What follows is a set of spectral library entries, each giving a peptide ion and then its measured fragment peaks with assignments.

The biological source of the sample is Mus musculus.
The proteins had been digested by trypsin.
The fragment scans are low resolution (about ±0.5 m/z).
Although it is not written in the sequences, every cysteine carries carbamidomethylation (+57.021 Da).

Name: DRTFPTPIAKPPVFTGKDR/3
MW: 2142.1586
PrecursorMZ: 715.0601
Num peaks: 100
399.39 3
460.22 7
461.01 3
486.55 3
499.96 6
508.90 100 y9^2
509.70 9
510.33 3
520.39 3
541.15 4
555.32 5
561.30 3
572.71 8
573.32 4
574.39 3
599.78 3
601.10 6
603.49 3
604.49 3
608.46 3
611.31 3
612.99 15 b11^2
617.31 4 b5
627.31 4
632.23 6
633.24 18
634.19 5
635.20 5
636.38 3
641.35 4
651.27 3
653.20 7
654.21 3
657.34 3
659.35 6
662.37 3
665.53 3
666.70 3
669.34 5
670.22 4
671.21 8
672.10 5
674.16 6
675.29 5
676.82 28 y18^3
677.51 12
678.53 3
679.30 7
680.28 5
682.64 4
683.48 4
684.43 4
688.19 7
689.26 5
690.57 7
691.44 4
692.41 4
693.60 5
694.56 5
695.30 6
696.48 14
697.27 53
698.20 20
700.33 10 b6-H2O
701.41 8
702.59 7
703.87 7
705.11 4
706.16 16
723.45 5 y6
802.44 3
812.84 3
822.66 3
842.33 6
845.56 3
859.76 5
915.30 4
919.58 15 y8
920.48 9 y8 13C
924.36 4
927.68 3
928.40 16 b8
929.50 12 b8 13C
930.51 4
956.17 6
976.39 4
985.15 11 b18^2
986.07 4
998.66 4
999.49 33 b9
1000.48 19 b9 13C
1001.52 4
1016.52 72 y9
1017.51 38 y9 13C
1018.60 11
1025.58 6
1127.61 35 b10
1128.59 19 b10 13C
1129.59 6
1144.70 3 y10
Probability: 99%

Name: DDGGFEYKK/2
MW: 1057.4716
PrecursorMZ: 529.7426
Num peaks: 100
175.08 2
231.02 3 b2
288.17 3 b3
292.20 3
310.15 3
311.18 4
327.10 2 b4-H2O
336.12 2
337.08 3
345.13 3 b4
355.02 2
371.14 3
383.15 3
386.07 3
398.07 3
400.18 3
401.11 3
410.09 4
414.84 52 y7^2
415.99 17
420.04 3
422.13 3
424.18 3
428.23 3
431.06 3
433.97 4
435.00 5
435.89 25
438.04 11 y3
439.03 6
440.10 3
442.14 4
446.25 3
447.46 2
448.47 2
450.00 2
451.49 3
453.89 7
454.69 2
455.86 5
458.18 3
459.84 2
463.98 3
467.21 3
468.12 4
468.94 5
469.97 6
471.25 4
472.39 41 y8^2
473.39 3
475.92 3
476.60 3
477.30 4
479.76 4
480.63 3
482.43 2
483.58 4
484.44 4
485.49 10
486.19 4
488.70 15
490.09 3
490.72 4
492.26 4 b5
493.23 4
494.24 9
495.32 8
498.83 10
499.97 7
500.92 6
502.10 4
503.53 3
505.50 3
506.65 11
507.34 5
508.65 6
509.89 7
511.53 100
512.26 43
513.10 16
514.05 7
515.18 6
517.56 8
518.91 7
520.45 58 parent-H2O^2
521.26 30
527.68 3
567.30 4 y4
615.39 2
618.69 3
621.21 4 b6
674.07 3
701.64 2
714.33 5
728.43 3
772.46 3
799.50 3
828.42 10 y7
830.43 2
870.46 3
Probability: 95%